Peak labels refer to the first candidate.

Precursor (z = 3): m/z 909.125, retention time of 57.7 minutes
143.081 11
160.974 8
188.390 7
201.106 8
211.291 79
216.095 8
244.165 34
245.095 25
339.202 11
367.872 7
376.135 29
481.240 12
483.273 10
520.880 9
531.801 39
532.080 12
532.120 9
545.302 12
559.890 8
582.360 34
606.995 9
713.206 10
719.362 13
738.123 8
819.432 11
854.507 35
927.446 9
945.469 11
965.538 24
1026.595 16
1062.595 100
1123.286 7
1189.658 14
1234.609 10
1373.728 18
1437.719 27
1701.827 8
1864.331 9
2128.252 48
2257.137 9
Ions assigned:
244.165	y(2)
582.360	y(5)
965.538	y(9)
483.273	y(9)++
1062.595	y(10)
531.801	y(10)++
1437.719	y(13)
719.362	y(13)++
143.081	b(2)
945.469	b(11)
1373.728	y(13)-CH4SO
927.446	b(11)-H2O
216.095	int QS
245.095	int PM(ox)
339.202	int PIQ
376.135	int PM(ox)M
481.240	int PPQSA
Likeliest peptide: AAASAQTSSAVETLPM(ox)MPPQSAPIQPK (prob. 50%); or AAASAQTSSAVETLPMM(ox)PPQSAPIQPK (prob. 35%)
Organism: Mus musculus | Neutral mass: 2724.353 Da

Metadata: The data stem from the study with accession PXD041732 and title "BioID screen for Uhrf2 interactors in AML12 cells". Sample species: Mus musculus. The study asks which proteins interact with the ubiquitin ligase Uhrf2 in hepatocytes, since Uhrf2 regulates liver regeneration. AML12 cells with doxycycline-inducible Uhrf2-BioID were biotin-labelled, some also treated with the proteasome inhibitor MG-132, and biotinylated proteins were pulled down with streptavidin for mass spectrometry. Cells lysed in BioID buffer; biotinylated proteins captured on streptavidin Dynabeads, washed, on-bead trypsin digestion overnight; peptides in 3% acetonitrile/0.1% formic acid analysed by LC-MS/MS on a Q Exactive HF. The sample: strain: AML12; material: hepatocyte cell line cells; genotype: doxycycline-inducible Uhrf2-BioID; treatment: doxycycline + MG-132; dose: doxycycline 10 ug/ml, MG-132 5 uM; medium: DMEM, 10% FBS, 1% penicillin/streptomycin, 50 uM biotin; extract: streptavidin pull-down of biotinylated proteins. Enzyme used for proteolysis: trypsin. Measured on Q Exactive HF.